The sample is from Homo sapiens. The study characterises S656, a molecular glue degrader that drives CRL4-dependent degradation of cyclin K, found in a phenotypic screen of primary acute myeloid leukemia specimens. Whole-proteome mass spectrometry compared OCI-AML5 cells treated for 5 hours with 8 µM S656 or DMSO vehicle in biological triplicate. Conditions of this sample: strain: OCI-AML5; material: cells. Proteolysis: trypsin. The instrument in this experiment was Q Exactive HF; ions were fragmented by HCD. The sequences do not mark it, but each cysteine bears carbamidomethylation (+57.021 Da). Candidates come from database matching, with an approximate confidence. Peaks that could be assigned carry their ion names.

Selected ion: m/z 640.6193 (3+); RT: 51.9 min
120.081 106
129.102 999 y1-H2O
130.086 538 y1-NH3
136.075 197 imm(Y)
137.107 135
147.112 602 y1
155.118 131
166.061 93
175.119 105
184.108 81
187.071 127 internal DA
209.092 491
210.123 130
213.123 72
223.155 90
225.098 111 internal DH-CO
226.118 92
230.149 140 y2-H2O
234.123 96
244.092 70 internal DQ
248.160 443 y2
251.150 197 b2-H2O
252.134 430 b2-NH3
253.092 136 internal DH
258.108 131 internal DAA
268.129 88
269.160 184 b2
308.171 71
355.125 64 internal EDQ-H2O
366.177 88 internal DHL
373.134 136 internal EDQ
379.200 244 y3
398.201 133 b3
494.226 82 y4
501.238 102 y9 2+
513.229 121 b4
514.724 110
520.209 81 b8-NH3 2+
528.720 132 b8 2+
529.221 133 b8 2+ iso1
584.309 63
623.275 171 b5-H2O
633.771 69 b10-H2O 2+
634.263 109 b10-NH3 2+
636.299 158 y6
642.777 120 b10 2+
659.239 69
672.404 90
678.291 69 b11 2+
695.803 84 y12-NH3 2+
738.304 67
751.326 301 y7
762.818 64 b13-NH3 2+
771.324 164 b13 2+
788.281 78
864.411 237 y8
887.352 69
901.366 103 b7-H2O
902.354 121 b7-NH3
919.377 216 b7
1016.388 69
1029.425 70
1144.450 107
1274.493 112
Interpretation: [Delta:H(2)C(2)]-NKEDQYDHLDAADMTK (fairly confident, 90%)
Precursor error: -0.3 ppm; Explained intensity: 74%; Backbone bonds with an ion: 12 of 15; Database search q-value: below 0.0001; Protein: Heat shock 70 kDa protein 4 (HSPA4, P34932); Taxon: Homo sapiens; Neutral mass: 1918.836 Da; Residues whose order the peaks leave open: N1-K2, Q5-D7